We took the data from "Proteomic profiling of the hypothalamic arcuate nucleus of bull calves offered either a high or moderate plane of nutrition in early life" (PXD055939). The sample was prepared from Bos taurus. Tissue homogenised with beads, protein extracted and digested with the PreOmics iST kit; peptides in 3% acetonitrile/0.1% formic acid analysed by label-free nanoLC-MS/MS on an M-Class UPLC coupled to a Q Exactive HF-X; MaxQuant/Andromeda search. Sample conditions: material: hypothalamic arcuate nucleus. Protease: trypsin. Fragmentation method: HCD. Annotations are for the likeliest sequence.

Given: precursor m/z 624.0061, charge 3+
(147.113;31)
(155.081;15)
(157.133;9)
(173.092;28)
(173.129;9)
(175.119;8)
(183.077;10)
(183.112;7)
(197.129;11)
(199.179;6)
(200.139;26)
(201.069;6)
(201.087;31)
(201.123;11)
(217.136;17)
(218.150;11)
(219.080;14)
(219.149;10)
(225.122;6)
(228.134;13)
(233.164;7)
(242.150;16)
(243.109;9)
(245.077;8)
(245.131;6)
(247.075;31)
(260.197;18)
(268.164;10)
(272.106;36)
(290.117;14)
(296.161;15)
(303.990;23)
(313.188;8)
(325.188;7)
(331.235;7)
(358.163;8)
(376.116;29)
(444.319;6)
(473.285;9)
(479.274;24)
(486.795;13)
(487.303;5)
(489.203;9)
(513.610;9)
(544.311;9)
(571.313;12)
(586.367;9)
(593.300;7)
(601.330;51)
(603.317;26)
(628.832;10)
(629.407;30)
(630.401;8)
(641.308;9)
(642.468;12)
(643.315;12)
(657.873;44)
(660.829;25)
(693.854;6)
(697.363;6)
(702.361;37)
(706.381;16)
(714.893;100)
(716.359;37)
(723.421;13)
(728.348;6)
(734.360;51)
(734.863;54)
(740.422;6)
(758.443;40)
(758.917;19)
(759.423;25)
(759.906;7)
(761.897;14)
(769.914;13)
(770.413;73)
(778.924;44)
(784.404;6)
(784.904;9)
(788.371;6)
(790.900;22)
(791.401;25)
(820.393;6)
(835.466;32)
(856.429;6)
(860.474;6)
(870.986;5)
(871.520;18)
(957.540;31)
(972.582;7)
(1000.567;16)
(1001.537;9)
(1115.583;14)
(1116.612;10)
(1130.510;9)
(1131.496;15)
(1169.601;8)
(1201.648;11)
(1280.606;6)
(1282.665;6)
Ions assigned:
y1 +K 147.113
y2 +I 260.197
y5 +RLL 642.468
y8 +QSD 972.582
y8²⁺ 486.795
y9²⁺ +D 544.311
y10 +N 1201.648
y10²⁺ 601.330
y11²⁺ +I 657.873
y12²⁺ +N 714.893
y13²⁺ +Q 778.924
y14²⁺ +L 835.466
y15²⁺ +A 870.986
b2 +EA 201.087
y12-NH3²⁺ 706.381
y13-H2O²⁺ 769.914
y13-NH3²⁺ 770.413
b2-H2O 183.077
b3-H2O 296.161
a2 173.092
int. ALQ 313.188
Top candidate: EALQNINDQSDRLLIK
Estimated confidence: confident
Error: +0.5 ppm | Bonds covered: 11 of 15 | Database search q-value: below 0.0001 | Taxon: Bos taurus
Likely also present: MDELEGQLLAK, 2+, precursor 623.82. Ions: y2 218.150, b2 247.075, y3 331.235, b3 376.116, y4 444.319, b4 489.203, y7 758.443, y8 871.520, y9 1000.567